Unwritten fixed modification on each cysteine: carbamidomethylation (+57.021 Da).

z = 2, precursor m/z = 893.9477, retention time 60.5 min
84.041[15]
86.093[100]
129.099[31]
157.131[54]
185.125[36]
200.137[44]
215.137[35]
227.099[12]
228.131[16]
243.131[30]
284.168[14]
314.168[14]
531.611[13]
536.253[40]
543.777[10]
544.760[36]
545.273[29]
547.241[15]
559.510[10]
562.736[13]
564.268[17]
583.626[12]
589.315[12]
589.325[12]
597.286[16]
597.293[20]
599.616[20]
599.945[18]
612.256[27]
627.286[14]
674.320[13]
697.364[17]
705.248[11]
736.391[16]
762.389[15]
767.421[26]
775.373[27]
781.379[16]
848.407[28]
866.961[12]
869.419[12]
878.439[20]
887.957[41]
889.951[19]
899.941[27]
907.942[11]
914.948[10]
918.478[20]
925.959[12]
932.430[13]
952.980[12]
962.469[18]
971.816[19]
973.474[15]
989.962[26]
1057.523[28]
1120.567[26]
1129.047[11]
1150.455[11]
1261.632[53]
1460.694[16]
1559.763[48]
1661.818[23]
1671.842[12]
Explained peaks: nothing assigned
Call: unidentified

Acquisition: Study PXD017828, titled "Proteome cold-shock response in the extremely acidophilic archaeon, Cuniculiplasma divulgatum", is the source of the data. In terms of species, the sample is from Cuniculiplasma divulgatum. Sample conditions: strain: S5 (JCM 30642T); material: cells; medium: modified DSMZ medium 88. The peptides come from proteins digested with trypsin.